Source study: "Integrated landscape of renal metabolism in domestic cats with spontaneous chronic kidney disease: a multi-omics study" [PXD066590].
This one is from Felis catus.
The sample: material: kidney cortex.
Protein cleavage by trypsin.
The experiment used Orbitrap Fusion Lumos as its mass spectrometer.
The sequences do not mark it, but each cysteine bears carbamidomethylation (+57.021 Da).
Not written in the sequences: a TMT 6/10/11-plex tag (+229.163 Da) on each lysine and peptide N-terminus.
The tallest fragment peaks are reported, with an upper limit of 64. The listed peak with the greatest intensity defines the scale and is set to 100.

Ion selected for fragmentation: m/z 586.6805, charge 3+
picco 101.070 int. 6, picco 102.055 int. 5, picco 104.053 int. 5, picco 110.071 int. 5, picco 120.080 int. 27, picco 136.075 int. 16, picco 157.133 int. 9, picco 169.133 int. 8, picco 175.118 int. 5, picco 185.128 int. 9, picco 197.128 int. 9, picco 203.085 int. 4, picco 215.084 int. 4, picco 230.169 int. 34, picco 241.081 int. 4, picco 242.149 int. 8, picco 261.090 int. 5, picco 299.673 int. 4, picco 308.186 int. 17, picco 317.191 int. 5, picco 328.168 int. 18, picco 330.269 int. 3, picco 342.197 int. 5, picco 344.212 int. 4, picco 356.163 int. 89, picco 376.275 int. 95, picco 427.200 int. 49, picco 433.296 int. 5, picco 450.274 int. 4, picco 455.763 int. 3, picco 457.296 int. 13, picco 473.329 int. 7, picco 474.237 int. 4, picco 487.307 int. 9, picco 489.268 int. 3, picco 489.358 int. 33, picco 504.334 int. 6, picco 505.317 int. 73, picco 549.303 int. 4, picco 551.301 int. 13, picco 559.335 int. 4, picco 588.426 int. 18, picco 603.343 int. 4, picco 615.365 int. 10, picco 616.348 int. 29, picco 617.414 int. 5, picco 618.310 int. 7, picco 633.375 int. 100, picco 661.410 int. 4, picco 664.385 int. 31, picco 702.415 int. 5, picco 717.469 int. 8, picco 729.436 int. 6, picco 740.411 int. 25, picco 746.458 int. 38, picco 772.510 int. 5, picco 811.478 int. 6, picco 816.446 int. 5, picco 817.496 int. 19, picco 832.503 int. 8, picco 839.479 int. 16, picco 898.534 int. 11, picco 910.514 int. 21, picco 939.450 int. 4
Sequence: NLPEGVAMEVIK
Reliability: 99%
Mods: only the fixed ones | Elemental formula: C73[13C]8H138N16[15N]2O22S | Theoretical neutral mass: 1757.0163 Da | Error: +1.9 ppm | Intensity explained: 27% | Bond coverage: 9 of 11 | Protein match: Small ribosomal subunit protein uS10m (MRPS10, A0ABI7Z000) | Protein positions: 163-174 | Measured neutral mass: 1757.020 Da | Order not shown by the fragments: P3-G5
Peak annotations:
mz,ion
102.06,imm. E
104.05,imm. M
230.17,tag ion
344.21,b1
376.28,y1
457.30,b2
489.36,y2
588.43,y3
717.47,y4
740.41,b5
839.48,b6
910.51,b7